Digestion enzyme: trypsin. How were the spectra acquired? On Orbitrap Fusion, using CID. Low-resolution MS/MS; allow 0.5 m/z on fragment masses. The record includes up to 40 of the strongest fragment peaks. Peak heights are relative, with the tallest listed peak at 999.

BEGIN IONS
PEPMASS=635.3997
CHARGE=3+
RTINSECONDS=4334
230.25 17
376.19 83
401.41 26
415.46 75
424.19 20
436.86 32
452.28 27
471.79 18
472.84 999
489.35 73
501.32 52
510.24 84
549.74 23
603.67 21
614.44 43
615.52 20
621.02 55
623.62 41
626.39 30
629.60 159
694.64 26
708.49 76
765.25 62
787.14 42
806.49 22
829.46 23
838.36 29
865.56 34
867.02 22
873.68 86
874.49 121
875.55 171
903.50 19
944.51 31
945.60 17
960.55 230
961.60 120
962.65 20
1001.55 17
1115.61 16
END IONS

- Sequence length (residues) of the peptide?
  The peptide is 10 residues long.

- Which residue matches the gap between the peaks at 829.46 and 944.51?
  Taking the difference yields 115.05, in agreement with aspartate (D), residue mass 115.03.

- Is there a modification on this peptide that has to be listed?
  Yes, as follows: a TMT 6/10/11-plex tag on the N-terminus, a TMT 6/10/11-plex tag on K1, acetylation on K7 and a TMT 6/10/11-plex tag on K10.

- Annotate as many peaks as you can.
  376.19 -> y1 | 415.46 -> b3(2+) | 452.28 -> y5(2+) | 472.84 -> b4(2+) or b8(3+) | 489.35 -> y2 | 501.32 -> b5(2+) | 510.24 -> b9(3+) | 549.74 -> b6(2+) | 629.60 -> precursor-H2O(3+) | 708.49 -> b8(2+) | 765.25 -> b9(2+) | 806.49 -> y4 | 829.46 -> b3 | 903.50 -> y5 | 944.51 -> b4 | 945.60 -> b4 M+1 | 960.55 -> y6 | 961.60 -> y6 M+1 | 1001.55 -> b5

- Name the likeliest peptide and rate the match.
  (+229.16)-K(+229.16)LEDGPK(+42.01)FLK(+229.16)
Match probability: 99%

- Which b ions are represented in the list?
  b3, b4, b5, b6, b8 and b9.

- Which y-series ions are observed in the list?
  y1, y2, y4, y5 and y6.

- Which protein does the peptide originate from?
  Elongation factor 1-alpha 1 (EEF1A1, P68104), residues 386 to 395 (not unique: other genes encoding it, 1).

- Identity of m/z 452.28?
  m/z 452.28 represents y5(2+), namely the last 5 residues (PKFLK), charge 2+.